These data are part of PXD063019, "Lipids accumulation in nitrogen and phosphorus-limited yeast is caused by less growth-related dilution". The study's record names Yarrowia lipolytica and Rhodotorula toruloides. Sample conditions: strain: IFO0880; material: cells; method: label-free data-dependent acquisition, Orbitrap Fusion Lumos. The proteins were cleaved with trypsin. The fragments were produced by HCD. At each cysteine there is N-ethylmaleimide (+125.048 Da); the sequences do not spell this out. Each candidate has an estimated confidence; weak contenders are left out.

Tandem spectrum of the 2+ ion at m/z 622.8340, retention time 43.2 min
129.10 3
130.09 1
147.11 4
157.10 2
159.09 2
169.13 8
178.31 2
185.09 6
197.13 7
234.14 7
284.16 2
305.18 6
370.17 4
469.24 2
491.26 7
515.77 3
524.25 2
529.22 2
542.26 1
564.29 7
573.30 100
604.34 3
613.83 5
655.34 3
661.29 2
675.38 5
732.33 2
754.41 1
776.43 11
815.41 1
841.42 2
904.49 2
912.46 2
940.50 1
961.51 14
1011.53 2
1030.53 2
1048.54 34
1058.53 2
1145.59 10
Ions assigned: 147.11 -> y1, 234.14 -> y2, 305.18 -> y3, 491.26 -> y4, 604.34 -> y5, 675.38 -> y6, 776.43 -> y7, 904.49 -> y8, 961.51 -> y9, 1048.54 -> y10, 1145.59 -> y11, 573.30 -> y11²⁺, 197.13 -> b2, 284.16 -> b3, 469.24 -> b5, 754.41 -> b8, 940.50 -> b9, 1011.53 -> b10, 129.10 -> y1-H2O, 130.09 -> y1-NH3, 1030.53 -> y10-H2O, 515.77 -> y10-H2O²⁺, 564.29 -> y11-H2O²⁺, 169.13 -> a2, 613.83 -> parent-H2O²⁺, 157.10 -> int(PS-CO), 185.09 -> int(PS), 370.17 -> int(PSGQ), 159.09 -> imm. W
Peptide call: VPSGQTALWASK
Probability: 99%
Error: -2.1 ppm; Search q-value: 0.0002; Residues the ladder does not order: none